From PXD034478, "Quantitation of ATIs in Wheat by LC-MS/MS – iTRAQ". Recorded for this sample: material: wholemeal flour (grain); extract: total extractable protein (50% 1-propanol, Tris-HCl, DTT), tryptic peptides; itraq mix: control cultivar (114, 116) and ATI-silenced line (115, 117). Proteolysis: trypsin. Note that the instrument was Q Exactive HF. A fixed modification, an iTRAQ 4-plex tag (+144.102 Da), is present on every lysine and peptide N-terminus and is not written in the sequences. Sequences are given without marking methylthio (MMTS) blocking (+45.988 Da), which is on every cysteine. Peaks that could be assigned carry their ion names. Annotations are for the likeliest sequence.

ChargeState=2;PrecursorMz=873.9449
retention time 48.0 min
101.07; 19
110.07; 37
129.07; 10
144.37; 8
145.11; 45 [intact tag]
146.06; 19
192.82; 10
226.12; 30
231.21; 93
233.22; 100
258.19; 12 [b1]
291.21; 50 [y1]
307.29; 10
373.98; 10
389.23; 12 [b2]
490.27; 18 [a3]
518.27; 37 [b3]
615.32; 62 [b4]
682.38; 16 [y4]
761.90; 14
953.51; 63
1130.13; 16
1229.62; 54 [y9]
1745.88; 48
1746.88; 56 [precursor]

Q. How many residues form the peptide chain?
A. Peptide length = 12 residues.

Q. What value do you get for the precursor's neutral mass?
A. It is 1745.875 Da, since (m/z − 1.00728) × 2 gives that value.

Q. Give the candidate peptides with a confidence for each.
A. LMEPGTYEYLDK (prob. 0.99)

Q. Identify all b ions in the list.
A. b1, b2, b3 and b4.